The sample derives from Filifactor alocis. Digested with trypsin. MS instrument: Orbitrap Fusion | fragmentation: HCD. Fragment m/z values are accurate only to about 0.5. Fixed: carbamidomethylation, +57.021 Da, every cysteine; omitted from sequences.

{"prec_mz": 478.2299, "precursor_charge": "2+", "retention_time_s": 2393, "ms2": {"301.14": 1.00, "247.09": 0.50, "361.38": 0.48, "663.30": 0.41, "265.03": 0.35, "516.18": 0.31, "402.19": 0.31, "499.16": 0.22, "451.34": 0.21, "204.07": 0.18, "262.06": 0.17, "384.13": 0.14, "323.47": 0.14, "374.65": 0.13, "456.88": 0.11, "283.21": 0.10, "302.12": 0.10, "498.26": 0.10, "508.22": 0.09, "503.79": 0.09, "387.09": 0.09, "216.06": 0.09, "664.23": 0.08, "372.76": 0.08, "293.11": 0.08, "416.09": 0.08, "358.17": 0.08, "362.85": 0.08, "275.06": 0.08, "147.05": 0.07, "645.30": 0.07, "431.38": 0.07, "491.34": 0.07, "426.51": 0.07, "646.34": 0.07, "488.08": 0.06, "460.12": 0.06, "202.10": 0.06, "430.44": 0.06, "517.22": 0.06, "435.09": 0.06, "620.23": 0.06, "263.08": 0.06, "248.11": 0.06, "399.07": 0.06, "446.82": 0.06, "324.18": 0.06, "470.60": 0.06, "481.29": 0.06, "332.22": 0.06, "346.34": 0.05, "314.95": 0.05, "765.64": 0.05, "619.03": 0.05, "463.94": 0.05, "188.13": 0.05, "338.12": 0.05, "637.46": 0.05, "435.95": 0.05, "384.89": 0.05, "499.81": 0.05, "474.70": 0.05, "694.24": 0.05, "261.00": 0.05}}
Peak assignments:
147.05 y1
204.07 y2
301.14 y3
402.19 y4
516.18 y5
663.30 y6
293.11 b2
283.21 y3-18
384.13 y4-18
498.26 y5-18
499.16 y5-17
645.30 y6-18
275.06 b2-18
265.03 a2
517.22 y5 iso1
664.23 y6 iso1
Suggested sequence: EYFNTPGK (confidence 99%)
Modified residues: none | Elemental formula: C44H62N10O14 | Precursor error: +0.6 ppm | Explained intensity: 45% | Bonds covered: 6 of 7 | Observed mass: 954.445 Da | Order not fixed by the main ion series: E1-Y2